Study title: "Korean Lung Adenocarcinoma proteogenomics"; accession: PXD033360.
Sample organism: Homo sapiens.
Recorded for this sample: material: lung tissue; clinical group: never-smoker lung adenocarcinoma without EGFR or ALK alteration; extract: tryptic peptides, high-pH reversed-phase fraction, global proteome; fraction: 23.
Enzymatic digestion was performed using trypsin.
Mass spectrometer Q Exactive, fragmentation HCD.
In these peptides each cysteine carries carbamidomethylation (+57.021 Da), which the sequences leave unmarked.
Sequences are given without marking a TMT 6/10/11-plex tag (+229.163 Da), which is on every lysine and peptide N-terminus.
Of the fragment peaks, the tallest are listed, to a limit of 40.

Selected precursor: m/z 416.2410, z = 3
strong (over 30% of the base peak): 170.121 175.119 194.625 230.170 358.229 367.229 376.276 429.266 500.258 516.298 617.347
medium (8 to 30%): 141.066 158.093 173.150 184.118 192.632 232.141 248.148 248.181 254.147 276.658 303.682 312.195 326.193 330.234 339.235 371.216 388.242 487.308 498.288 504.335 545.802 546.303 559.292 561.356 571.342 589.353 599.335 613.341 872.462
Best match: QASTLEGRR
ID confidence: 99%
Alternative assignments: none found
Mods: only the fixed ones
Chemical formula: C48[13C]4H92N17[15N]O17
Monoisotopic mass: 1245.6992 Da
Matched intensity: 52%
Bonds covered: 6 of 8
From protein: Exosome complex exonuclease RRP44 (DIS3, Q9Y2L1)
Residues: 389-397
Taxon: Homo sapiens
Residues whose order the peaks leave open: L5-E6, G7-R8
Interpreted peaks: y1-NH3 158.093 | y1 175.119 | y3++ 194.625 | tag ion 230.170 | a1 330.234 | b1 358.229 | y3-NH3 371.216 | y3 388.242 | b2 429.266 | b3-H2O 498.288 | y4-NH3 500.258 | b3 516.298 | a4 589.353 | b4-H2O 599.335 | y5-NH3 613.341 | b4 617.347 | y8-NH3 872.462